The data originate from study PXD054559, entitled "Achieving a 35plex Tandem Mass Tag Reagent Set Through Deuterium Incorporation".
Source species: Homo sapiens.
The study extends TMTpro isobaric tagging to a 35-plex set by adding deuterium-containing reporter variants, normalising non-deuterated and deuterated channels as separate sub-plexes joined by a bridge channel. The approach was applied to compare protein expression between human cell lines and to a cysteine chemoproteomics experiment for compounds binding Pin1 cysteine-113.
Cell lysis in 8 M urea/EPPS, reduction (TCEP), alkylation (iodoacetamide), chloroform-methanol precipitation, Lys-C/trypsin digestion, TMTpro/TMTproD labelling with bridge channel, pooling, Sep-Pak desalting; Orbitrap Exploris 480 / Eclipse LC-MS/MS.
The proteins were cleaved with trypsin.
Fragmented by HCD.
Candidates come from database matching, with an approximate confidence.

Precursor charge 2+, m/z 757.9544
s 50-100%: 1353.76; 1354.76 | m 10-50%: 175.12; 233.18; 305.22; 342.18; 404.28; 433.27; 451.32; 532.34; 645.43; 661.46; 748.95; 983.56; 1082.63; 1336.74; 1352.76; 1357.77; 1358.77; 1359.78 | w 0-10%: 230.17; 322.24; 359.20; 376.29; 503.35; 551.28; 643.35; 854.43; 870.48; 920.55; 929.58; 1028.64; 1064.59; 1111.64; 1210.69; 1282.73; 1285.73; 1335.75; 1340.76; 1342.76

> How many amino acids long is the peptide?
11 residues.

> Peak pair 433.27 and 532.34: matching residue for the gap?
The residue mass of valine (V) is 99.07, which matches the gap of 99.07.

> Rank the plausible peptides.
(+304.21)-QVLLNGVQPSR
Estimated probability: 99%

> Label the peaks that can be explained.
| m/z | ion |
|---|---|
| 175.12 | y1 |
| 305.22 | cleaved tag |
| 342.18 | y3-NH3 |
| 359.20 | y3 |
| 433.27 | b1 |
| 532.34 | b2 |
| 643.35 | y6 |
| 645.43 | b3 |
| 748.95 | precursor-H2O++ |
| 870.48 | y8 |
| 929.58 | b6 |
| 983.56 | y9 |
| 1028.64 | b7 |
| 1082.63 | y10 |

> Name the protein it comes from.
Complement C3 (C3, Q2UVX4, Bos taurus), residues 304 to 314.

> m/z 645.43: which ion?
At m/z 645.43: b3, corresponding to the first 3 residues (QVL), charge 1+.